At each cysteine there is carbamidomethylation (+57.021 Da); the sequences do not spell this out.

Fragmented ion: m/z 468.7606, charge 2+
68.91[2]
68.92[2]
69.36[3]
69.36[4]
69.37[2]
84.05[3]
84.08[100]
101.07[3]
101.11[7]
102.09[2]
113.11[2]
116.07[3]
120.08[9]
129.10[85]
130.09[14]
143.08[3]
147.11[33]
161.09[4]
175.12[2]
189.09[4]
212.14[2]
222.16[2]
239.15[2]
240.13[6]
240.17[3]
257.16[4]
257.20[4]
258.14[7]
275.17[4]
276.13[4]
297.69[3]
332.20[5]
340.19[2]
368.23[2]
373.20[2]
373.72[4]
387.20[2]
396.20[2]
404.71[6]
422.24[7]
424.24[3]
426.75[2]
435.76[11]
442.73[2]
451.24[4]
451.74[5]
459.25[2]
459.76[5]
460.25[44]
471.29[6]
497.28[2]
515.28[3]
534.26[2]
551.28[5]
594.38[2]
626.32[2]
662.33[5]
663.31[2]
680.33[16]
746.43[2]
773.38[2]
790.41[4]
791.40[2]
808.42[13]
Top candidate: KKEEFQK [probable, 90%]
PTMs: none | Theoretical neutral mass: 935.5076 Da | Bond coverage: 6 of 6
Explained peaks:
68.91[2] unknown
68.92[2] unknown
69.36[3] unknown
69.36[4] unknown
69.37[2] unknown
84.05[3] imm E-H2O
84.08[100] imm K-NH3
101.07[3] imm Q
101.11[7] a1
102.09[2] unknown
113.11[2] unknown
116.07[3] unknown
120.08[9] imm F
129.10[85] y1-H2O
130.09[14] y1-NH3
143.08[3] unknown
147.11[33] y1
161.09[4] unknown
175.12[2] unknown
189.09[4] unknown
212.14[2] unknown
222.16[2] unknown
239.15[2] unknown
240.13[6] unknown
240.17[3] b2-NH3
257.16[4] y2-H2O
257.20[4] b2
258.14[7] b4^2
275.17[4] y2
276.13[4] int. FQ
297.69[3] unknown
332.20[5] unknown
340.19[2] unknown
368.23[2] b3-H2O
373.20[2] unknown
373.72[4] unknown
387.20[2] b6-NH3^2
396.20[2] y6-NH3^2
404.71[6] y6^2
422.24[7] y3
424.24[3] unknown
426.75[2] unknown
435.76[11] unknown
442.73[2] unknown
451.24[4] unknown
451.74[5] unknown
459.25[2] unknown
459.76[5] p-H2O^2
460.25[44] p-NH3^2
471.29[6] unknown
497.28[2] b4-H2O
515.28[3] b4
534.26[2] y4-NH3
551.28[5] y4
594.38[2] unknown
626.32[2] unknown
662.33[5] unknown
663.31[2] unknown
680.33[16] y5
746.43[2] unknown
773.38[2] b6-NH3
790.41[4] b6
791.40[2] y6-NH3
808.42[13] y6

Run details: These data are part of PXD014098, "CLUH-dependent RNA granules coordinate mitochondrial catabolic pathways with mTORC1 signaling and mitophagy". organism=Mus musculus. Recorded for this sample: material: primary hepatocytes; genotype: liver-specific Cluh knockout. Protease for the digest: trypsin. Instrument used: Q Exactive. Fragmentation used: HCD.